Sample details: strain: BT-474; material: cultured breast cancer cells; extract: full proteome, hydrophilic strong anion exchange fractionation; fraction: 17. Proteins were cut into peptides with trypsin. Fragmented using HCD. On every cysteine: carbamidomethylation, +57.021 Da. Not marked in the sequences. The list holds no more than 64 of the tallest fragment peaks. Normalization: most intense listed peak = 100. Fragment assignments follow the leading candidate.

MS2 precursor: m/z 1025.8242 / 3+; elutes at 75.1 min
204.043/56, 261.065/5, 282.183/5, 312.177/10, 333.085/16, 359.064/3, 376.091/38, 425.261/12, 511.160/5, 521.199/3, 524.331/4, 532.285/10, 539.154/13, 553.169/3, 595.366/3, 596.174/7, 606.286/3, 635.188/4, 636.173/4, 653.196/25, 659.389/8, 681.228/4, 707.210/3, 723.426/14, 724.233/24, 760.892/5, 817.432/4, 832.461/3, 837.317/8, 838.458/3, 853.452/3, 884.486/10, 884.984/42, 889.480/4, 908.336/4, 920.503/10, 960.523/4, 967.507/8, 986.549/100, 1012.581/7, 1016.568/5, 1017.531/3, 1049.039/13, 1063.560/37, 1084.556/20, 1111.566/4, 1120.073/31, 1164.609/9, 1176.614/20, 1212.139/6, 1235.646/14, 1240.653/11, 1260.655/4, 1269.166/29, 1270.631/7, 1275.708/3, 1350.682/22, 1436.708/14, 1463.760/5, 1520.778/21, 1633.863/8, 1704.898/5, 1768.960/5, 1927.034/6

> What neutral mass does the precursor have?
First m/z − 1.00728, then × 3: 3074.451 Da.

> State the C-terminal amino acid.
Arginine [R].

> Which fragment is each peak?
mz,ion
204.04,b1+
261.07,b2+
312.18,y2+
376.09,b3+
425.26,y3+
511.16,a4+
524.33,y4+
532.29,y9++
539.15,b4+
595.37,y5+
596.17,b5+
635.19,b6-H2O+
653.20,b6+
723.43,y6+
724.23,b7+
760.89,y14++
817.43,y15++
837.32,b8+
838.46,y7+
967.51,y18++
1049.04,y19++
1063.56,y9+
1084.56,y20++
1111.57,y21-NH3++
1120.07,y21++
1164.61,y10+
1176.61,y22++
1212.14,y23++
1235.65,y11+
1240.65,y24++
1269.17,y25++
1350.68,y12+
1436.71,y28++
1463.76,y13+
1520.78,y14+
1633.86,y15+
1704.90,y16+

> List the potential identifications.
[Carbamyl]-CGDYGGALAAYTQALGLDATPQDQAVLHR
How sure: 0.99

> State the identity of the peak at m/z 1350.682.
At m/z 1350.682 the ion is y12+, which denotes the last 12 residues (DATPQDQAVLHR), charge 1+.

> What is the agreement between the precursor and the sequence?
By calculation the m/z is 1025.8245, which means an error of -0.3 ppm.